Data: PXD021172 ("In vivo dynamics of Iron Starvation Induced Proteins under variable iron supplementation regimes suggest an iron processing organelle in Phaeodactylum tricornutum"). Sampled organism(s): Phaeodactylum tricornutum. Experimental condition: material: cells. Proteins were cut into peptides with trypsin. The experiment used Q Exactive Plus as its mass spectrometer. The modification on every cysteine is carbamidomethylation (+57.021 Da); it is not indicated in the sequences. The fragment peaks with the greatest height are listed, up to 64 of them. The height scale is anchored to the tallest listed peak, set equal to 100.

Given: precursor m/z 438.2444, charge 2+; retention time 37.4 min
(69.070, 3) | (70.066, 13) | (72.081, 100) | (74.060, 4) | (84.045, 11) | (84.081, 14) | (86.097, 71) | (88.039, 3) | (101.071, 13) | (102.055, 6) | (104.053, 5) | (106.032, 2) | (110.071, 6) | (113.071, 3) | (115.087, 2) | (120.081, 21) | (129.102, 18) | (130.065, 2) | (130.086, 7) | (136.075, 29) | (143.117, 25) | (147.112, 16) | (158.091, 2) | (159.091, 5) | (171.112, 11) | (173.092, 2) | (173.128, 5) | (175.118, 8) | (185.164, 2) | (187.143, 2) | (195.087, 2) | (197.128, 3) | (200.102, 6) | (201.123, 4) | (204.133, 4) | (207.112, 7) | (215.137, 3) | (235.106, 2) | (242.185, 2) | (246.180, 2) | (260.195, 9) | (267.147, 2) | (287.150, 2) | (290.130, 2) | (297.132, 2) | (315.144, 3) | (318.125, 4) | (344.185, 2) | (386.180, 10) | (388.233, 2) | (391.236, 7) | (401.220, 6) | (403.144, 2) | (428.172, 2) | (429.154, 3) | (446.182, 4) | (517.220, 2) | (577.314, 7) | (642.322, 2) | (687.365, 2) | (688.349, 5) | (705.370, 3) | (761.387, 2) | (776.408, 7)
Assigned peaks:
y1 +K 147.112
y2 +L 260.195
y3 +M 391.236
y4 +W 577.314
y5 +Q 705.370
y6 +A 776.408
b2 +VA 171.112
y1-18 129.102
y1-17 130.086
y2-18 242.185
y5-17 688.349
a2 143.117
internal-AQ 200.102
internal-QW-28 287.150
internal-WM-28 290.130
internal-QW 315.144
internal-WM 318.125
internal-AQW 386.180
internal-QWM 446.182
internal-AQWM 517.220
immonium V 72.081
immonium Q-17 84.045
immonium K-17 84.081
immonium L/I 86.097
immonium Q 101.071
immonium M 104.053
immonium W 159.091
Peptide call: VAQWMLK
Estimated confidence: high
Error: +0.9 ppm; Backbone bonds with an ion: 6 of 6; Taxon: Phaeodactylum tricornutum; Precursor neutral mass: 874.474 Da; Order taken from the database: none